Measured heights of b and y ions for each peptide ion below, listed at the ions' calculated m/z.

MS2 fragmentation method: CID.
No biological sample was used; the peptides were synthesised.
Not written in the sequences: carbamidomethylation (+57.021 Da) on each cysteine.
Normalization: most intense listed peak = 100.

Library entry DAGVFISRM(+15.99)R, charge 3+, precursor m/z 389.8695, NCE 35
175.119:2 [y1+]
187.071:15 [b2+]
244.093:3 [b3+]
283.147:1 [y4++]
339.689:4 [y5++]
343.161:7 [b4+]
413.224:62 [y6++]
462.758:12 [y7++]
491.269:100 [y8++]
526.787:2 [y9++]

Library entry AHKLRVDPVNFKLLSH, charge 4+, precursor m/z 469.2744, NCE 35
156.077:6 [y1+]
169.103:1 [b3++]
209.103:16 [b2+]
235.142:2 [y4++]
243.109:7 [y2+]
299.190:2 [y5++]
306.515:1 [b8+++]
339.538:1 [b9+++]
356.193:5 [y3+]
372.724:3 [y6++]
410.743:49 [b7++]
423.571:1 [y11+++]
429.745:4 [y7++]
450.282:4 [b4+]
459.269:2 [b8++]
506.968:3 [b13+++]
508.804:5 [b9++]
513.300:20 [y13+++]
527.806:50 [y9++]
544.663:7 [b14+++]
555.998:100 [y14+++]
565.825:10 [b10++]
573.674:5 [b15+++]
597.372:4 [y5+]
601.684:5 [y15+++]
639.359:16 [b11++]
703.407:3 [b12++]
744.440:2 [y6+]
820.479:2 [b7+]
858.483:4 [y7+]

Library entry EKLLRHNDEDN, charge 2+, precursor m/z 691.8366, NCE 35
258.145:4 [b2+]
371.229:4 [b3+]
377.130:2 [y3+]
484.313:4 [b4+]
503.775:11 [b8++]
563.268:4 [y9++]
568.296:25 [b9++]
606.200:6 [y5+]
625.810:100 [b10++]
627.315:21 [y10++]
640.414:11 [b5+]
743.259:9 [y6+]
777.473:13 [b6+]
891.516:8 [b7+]
899.360:8 [y7+]
1006.543:17 [b8+]
1012.444:9 [y8+]
1125.528:11 [y9+]

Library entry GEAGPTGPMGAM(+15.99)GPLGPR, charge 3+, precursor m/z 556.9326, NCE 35
175.119:3 [y1+]
187.071:18 [b2+]
258.108:8 [b3+]
270.169:17 [y5++]
272.172:7 [y2+]
298.679:10 [y6++]
315.130:7 [b4+]
329.193:31 [y3+]
372.197:44 [y7++]
407.716:10 [y8++]
412.183:2 [b5+]
436.226:32 [y9++]
442.277:10 [y4+]
501.747:8 [y10++]
513.230:13 [b6+]
539.330:100 [y5+]
550.273:25 [y11++]
570.252:1 [b7+]
578.784:9 [y12++]
596.352:89 [y6+]
629.308:3 [y13++]
677.834:8 [y14++]
706.345:25 [y15++]
741.863:10 [y16++]
743.387:28 [y7+]
798.345:13 [b9+]
806.385:1 [y17++]
814.424:3 [y8+]
855.367:2 [b10+]
871.445:6 [y9+]
926.404:8 [b11+]
1073.439:3 [b12+]
1130.460:1 [b13+]

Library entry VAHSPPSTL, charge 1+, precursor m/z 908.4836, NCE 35
395.204:4 [b4+]
417.234:3 [y4+]
492.257:2 [b5+]
514.287:100 [y5+]
601.319:17 [y6+]
676.341:3 [b7+]
738.378:18 [y7+]
777.389:11 [b8+]

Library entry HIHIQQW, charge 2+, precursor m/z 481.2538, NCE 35
205.097:100 [y1+]
333.156:62 [y2+]
379.209:25 [b6++]
388.209:75 [b3+]
574.298:25 [y4+]
629.352:25 [b5+]
757.410:100 [b6+]

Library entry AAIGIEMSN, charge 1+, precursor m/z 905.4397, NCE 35
313.187:3 [b4+]
351.133:7 [y3+]
426.271:5 [b5+]
480.176:17 [y4+]
555.314:12 [b6+]
593.260:5 [y5+]
650.281:34 [y6+]
686.354:3 [b7+]
763.365:100 [y7+]
773.386:2 [b8+]
834.403:5 [y8+]

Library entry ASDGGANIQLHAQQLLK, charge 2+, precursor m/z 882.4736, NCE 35
260.197:2 [y2+]
373.281:5 [y3+]
388.146:1 [b5+]
459.183:2 [b6+]
501.340:6 [y4+]
539.822:1 [y9++]
573.226:7 [b7+]
596.364:3 [y10++]
629.398:15 [y5+]
632.307:3 [b13++]
653.385:15 [y11++]
686.310:14 [b8+]
688.904:9 [y12++]
696.337:10 [b14++]
700.435:38 [y6+]
717.415:10 [y13++]
745.926:100 [y14++]
752.879:21 [b15++]
803.439:27 [y15++]
809.421:18 [b16++]
814.369:8 [b9+]
837.494:63 [y7+]
846.955:8 [y16++]
927.453:10 [b10+]
950.578:40 [y8+]
1064.512:25 [b11+]
1078.637:54 [y9+]
1135.549:14 [b12+]
1191.721:21 [y10+]
1263.608:14 [b13+]
1305.764:15 [y11+]
1376.801:3 [y12+]
1391.666:9 [b14+]
1433.822:1 [y13+]
1504.750:12 [b15+]
1617.834:9 [b16+]